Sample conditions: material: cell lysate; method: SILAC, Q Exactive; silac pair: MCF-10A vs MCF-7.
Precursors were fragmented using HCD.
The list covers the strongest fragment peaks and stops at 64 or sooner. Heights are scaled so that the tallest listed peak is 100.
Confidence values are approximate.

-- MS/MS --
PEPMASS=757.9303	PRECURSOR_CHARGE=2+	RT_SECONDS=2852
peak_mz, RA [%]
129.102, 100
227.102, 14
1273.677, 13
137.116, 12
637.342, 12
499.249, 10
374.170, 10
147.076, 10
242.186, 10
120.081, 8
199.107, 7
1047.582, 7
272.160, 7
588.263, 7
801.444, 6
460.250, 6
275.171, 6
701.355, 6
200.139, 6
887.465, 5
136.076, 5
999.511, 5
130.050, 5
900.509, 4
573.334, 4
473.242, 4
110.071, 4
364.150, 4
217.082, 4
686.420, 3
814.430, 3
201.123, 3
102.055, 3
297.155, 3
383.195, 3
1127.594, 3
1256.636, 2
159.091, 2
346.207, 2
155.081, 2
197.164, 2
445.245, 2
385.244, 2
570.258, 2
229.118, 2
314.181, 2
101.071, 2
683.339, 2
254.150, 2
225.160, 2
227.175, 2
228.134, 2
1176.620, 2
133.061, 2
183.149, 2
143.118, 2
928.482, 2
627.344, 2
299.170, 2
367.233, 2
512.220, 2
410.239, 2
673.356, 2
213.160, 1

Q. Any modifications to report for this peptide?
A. No modification to report.

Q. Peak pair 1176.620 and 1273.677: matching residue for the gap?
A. Observed difference: 97.057. Matching residue: proline (P). Residue mass: 97.053.

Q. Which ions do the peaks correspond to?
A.
y11 1273.68
y11^2 637.34
int. PEF 374.17
y1 147.08
b2 242.19
immonium F 120.08
y9 1047.58
int. PEFVD 588.26
y7 801.44
y4 460.25
y2 275.17
y1-NH3 130.05
y8 900.51
y5 573.33
int. PEFV 473.24
y6 686.42
immonium E 102.06
y3 346.21
int. NAK 314.18
immonium Q 101.07
b2-NH3 225.16
y10 1176.62
int. INA 299.17

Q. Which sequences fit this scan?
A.
1. LKPEFVDIINAKQ (confidence 0.99)

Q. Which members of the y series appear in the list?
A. y1, y2, y3, y4, y5, y6, y7, y8, y9, y10 and y11.

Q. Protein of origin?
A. Triosephosphate isomerase (TPI1, P60174), residues 237 to 249.

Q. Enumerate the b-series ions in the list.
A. b2.

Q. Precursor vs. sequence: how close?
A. That is an error of -2.9 ppm, since the calculated m/z is 757.9325.